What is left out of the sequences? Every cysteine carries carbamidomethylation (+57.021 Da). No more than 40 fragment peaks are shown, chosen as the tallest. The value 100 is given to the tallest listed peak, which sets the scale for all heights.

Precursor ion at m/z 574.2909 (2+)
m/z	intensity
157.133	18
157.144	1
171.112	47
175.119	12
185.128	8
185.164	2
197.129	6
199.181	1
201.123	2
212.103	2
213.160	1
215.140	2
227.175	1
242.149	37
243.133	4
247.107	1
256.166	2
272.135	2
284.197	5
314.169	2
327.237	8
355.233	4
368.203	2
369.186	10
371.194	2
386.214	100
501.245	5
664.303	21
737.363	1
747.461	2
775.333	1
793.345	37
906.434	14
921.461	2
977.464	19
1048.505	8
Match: VAAIEYDPNR, probability 0.99
Mods: none | Molecular formula: C50H78N14O17 | Intensity explained: 93% | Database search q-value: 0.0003 | Precursor neutral mass: 1146.567 Da
Fragment ions:
internal AI-CO: 157.13
b2: 171.11
y1: 175.12
internal AI: 185.13
internal PN: 212.10
internal IE-CO: 215.14
b3: 242.15
internal IE: 243.13
internal AAI: 256.17
y2-NH3: 272.14
internal AIE: 314.17
a4: 327.24
b4: 355.23
y3-H2O: 368.20
y3-NH3: 369.19
y3: 386.21
y4: 501.25
y5: 664.30
y6-H2O: 775.33
y6: 793.35
y7: 906.43
y8: 977.46
y9: 1048.51

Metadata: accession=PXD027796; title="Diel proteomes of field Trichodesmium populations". Sample details: organism: Trichodesmium; material: colonies of mixed morphology; setting: open ocean surface, subtropical Atlantic; extract: SDS protein extract, tryptic digest. The protease used was trypsin. Tandem mass spectra were obtained on Q Exactive HF.